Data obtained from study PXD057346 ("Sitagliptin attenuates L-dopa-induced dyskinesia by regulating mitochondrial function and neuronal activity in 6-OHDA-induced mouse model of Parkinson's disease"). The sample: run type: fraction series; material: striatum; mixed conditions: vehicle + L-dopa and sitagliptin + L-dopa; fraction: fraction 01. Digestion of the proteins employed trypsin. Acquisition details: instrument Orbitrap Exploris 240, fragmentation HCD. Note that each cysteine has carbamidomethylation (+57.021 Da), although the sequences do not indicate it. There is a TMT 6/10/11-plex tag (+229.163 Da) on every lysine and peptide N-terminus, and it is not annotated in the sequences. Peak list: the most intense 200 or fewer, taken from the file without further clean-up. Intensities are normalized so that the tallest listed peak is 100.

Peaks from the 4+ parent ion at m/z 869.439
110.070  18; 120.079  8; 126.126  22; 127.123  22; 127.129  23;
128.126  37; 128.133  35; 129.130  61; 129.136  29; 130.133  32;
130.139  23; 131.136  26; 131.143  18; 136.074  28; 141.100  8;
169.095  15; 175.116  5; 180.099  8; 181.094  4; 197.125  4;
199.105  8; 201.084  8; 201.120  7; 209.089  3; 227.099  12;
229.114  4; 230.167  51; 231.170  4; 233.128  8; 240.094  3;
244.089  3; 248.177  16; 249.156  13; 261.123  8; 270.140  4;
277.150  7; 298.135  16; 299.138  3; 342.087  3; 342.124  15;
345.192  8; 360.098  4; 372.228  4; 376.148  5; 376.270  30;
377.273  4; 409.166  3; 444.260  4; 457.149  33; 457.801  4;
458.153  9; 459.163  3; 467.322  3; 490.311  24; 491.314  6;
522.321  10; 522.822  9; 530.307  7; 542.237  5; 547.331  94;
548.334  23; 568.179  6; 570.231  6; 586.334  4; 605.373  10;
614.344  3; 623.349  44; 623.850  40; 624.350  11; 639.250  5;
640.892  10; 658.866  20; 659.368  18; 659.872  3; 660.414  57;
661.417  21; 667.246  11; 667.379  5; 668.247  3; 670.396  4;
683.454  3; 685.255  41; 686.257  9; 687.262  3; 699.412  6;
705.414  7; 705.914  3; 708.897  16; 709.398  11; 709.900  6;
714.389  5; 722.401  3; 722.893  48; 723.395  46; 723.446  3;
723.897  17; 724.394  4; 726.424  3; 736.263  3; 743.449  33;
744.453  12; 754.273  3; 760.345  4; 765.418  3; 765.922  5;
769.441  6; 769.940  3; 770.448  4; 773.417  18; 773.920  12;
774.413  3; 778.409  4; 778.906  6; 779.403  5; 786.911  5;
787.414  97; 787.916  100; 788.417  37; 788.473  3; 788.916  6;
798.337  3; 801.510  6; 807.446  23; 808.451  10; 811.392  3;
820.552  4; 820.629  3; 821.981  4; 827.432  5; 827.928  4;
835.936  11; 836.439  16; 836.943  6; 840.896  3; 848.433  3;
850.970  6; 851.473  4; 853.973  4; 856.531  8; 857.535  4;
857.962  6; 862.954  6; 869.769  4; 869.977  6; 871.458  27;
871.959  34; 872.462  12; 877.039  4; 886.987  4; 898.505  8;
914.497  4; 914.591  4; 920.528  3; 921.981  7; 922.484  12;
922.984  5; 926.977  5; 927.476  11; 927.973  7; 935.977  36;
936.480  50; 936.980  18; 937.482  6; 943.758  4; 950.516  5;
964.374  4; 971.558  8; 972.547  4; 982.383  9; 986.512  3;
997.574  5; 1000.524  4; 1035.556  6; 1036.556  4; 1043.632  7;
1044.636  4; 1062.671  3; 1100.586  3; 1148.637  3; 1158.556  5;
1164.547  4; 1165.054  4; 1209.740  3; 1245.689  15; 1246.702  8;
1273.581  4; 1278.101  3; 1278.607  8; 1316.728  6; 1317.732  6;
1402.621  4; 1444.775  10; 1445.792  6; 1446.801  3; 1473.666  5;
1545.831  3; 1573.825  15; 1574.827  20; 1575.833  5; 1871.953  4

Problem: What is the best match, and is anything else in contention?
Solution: DVKIESDAQEPAEPEDDLDIM(ox)LGNK
Estimated confidence: 99%

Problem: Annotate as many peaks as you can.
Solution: 126.126 reporter | 127.123 reporter | 127.129 reporter | 128.126 reporter | 128.133 reporter | 129.130 reporter | 129.136 reporter | 130.133 reporter | 130.139 reporter | 131.136 reporter | 131.143 reporter | 141.100 internal-PA-CO | 169.095 internal-PA | 199.105 internal-EP-CO | 201.084 internal-AE | 201.120 internal-DL-CO | 209.089 internal-EP-H2O | 227.099 internal-EP | 229.114 internal-DL | 230.167 tag ion | 231.170 tag ion isotope | 233.128 internal-IM(ox)-CO | 261.123 internal-IM(ox) | 298.135 internal-EPA | 299.138 internal-EPA isotope | 342.087 internal-EDD-H2O | 342.124 internal-PED | 345.192 b1 | 360.098 internal-EDD | 376.148 internal-DIM(ox) | 376.270 y1 | 377.273 y1 isotope | 444.260 b2 | 457.149 internal-PEDD | 457.801 b4^2+ | 458.153 internal-PEDD isotope | 459.163 internal-DDLD | 490.311 y2 | 491.314 y2 isotope | 522.321 b5^2+ | 522.822 b5^2+ isotope | 530.307 y3-NH3 | 547.331 y3 | 548.334 y3 isotope | 570.231 internal-PEDDL | 614.344 b7-H2O^2+ | 623.349 b7^2+ | 623.850 b7^2+ isotope | 624.350 b7^2+ 2nd isotope | 639.250 internal-PAEPED | 658.866 b8^2+ | 659.368 b8^2+ isotope | 659.872 b8^2+ 2nd isotope | 660.414 y4 | 661.417 y4 isotope | 685.255 internal-PEDDLD | 686.257 internal-PEDDLD isotope | 687.262 internal-PEDDLD 2nd isotope | 722.893 b9^2+ | 723.395 b9^2+ isotope | 723.897 b9^2+ 2nd isotope | 724.394 b9^2+ 3rd isotope | 743.449 y5-CH4SO | 744.453 y5-CH4SO isotope | 778.409 b10-H2O^2+ | 778.906 b10-NH3^2+ | 779.403 b10-NH3^2+ isotope | 787.414 b10^2+ | 787.916 b10^2+ isotope | 788.417 b10^2+ 2nd isotope | 788.916 b10^2+ 3rd isotope | 801.510 b3 | 807.446 y5 | 808.451 y5 isotope | 827.432 b11-NH3^2+ | 827.928 b11-NH3^2+ isotope | 835.936 b11^2+ | 836.439 b11^2+ isotope | 836.943 b11^2+ 2nd isotope | 856.531 y6-CH4SO | 857.535 y6-CH4SO isotope | 871.458 b12^2+ | 871.959 b12^2+ isotope | 872.462 b12^2+ 2nd isotope | 914.591 b4 | 920.528 y6 | 926.977 b13-H2O^2+ | 935.977 b13^2+ | 936.480 b13^2+ isotope | 936.980 b13^2+ 2nd isotope | 937.482 b13^2+ 3rd isotope | 971.558 y7-CH4SO | 1035.556 y7 | 1036.556 y7 isotope | 1043.632 b5 | 1044.636 b5 isotope | 1148.637 y8 | 1245.689 b7 | 1246.702 b7 isotope | 1278.101 b19^2+ | 1278.607 b19^2+ isotope | 1316.728 b8 | 1317.732 b8 isotope | 1444.775 b9 | 1545.831 a10 | 1573.825 b10 | 1574.827 b10 isotope | 1575.833 b10 2nd isotope

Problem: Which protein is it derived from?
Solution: Eukaryotic translation initiation factor 2 subunit 2 (Eif2s2, Q99L45), residues 100 to 124.

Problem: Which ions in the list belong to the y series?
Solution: y1, y2, y3, y4, y5, y6, y7 and y8.

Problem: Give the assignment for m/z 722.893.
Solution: m/z 722.893 is b9^2+: the first 9 residues (DVKIESDAQ), charge 2+.